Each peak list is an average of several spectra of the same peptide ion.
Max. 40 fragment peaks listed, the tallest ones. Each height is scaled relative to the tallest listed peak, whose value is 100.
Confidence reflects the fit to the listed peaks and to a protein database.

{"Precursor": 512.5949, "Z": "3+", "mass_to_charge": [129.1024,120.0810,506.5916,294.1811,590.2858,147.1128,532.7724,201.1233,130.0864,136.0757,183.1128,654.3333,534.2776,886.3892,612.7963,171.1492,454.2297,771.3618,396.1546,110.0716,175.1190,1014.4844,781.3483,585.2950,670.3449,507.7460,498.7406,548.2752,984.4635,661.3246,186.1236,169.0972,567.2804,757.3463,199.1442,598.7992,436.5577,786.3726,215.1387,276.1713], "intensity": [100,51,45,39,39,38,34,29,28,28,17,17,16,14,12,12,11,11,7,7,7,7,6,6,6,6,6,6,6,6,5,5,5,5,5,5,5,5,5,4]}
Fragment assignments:
mz,ion
120.0810,Imm-F
129.1024,y1-18
130.0864,y1-17
147.1128,y1
201.1233,a2
276.1713,y2-18
294.1811,y2
436.5577,y11(3+)
454.2297,b4-18
498.7406,b9-18(2+)
506.5916,precursor-18(3+)
507.7460,b9(2+)
532.7724,y9(2+)
548.2752,b10-18(2+)
590.2858,y10(2+)
612.7963,b11-18(2+)
654.3333,y11(2+)
1014.4844,b9
Likeliest peptide: EVKN(deam)AREEGVEFK
Probability: 0.99
Modified residues: deamidation on N4; Monoisotopic mass: 1534.7627 Da; Protein: Glutamate synthase [NADPH] small chain (gltD, P09832); Order not fixed by the main ion series: E1-V2, A5-G9, V10-E11

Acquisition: Derived from Escherichia coli. The peptide ions were fragmented by HCD.